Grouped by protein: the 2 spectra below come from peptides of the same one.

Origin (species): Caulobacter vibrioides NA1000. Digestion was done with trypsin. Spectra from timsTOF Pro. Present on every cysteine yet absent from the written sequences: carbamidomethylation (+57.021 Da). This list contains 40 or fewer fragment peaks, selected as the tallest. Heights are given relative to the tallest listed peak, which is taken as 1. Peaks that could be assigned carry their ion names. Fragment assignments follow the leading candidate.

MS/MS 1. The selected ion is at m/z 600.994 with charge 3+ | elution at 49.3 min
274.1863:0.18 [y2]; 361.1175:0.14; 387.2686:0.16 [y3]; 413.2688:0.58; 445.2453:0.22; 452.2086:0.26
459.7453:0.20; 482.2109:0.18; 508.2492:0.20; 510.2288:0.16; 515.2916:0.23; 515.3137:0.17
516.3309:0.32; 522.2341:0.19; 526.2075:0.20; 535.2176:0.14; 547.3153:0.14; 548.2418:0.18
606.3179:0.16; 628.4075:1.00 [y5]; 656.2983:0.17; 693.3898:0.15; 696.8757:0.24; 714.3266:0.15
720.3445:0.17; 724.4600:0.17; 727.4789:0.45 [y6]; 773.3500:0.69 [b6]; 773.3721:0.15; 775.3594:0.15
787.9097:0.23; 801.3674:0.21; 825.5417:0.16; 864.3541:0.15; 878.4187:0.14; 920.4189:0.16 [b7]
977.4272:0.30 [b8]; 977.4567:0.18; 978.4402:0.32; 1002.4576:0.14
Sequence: TYHEEIFGPVLQIVR
Posterior probability: 0.99
Other possibilities: none

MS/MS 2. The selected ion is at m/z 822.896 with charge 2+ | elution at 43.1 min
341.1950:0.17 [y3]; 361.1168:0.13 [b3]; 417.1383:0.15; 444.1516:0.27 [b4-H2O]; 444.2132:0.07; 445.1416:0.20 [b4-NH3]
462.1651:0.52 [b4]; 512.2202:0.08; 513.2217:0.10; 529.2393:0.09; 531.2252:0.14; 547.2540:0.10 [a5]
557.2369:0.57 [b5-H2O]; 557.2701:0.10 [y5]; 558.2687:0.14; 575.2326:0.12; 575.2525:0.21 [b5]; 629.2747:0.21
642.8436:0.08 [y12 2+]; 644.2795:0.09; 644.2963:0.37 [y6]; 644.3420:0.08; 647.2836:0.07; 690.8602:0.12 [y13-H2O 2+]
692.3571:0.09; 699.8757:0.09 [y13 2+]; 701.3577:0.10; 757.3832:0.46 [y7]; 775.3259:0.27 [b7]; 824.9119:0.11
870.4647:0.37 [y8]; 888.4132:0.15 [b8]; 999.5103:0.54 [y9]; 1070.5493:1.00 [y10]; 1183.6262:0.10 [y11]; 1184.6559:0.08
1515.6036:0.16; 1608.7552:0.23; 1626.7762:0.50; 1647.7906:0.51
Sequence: DMNTLAEILSSEHGK
Posterior probability: 0.99
Other possibilities: none

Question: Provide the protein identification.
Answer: methylmalonate-semialdehyde dehydrogenase (CoA acylating) (CCNA_02357, A0A0H3CA89).

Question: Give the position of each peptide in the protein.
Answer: DMNTLAEILSSEHGK (79-93), TYHEEIFGPVLQIVR (379-393).

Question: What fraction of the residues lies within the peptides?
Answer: Sequence coverage is 6% (30 of 498 residues).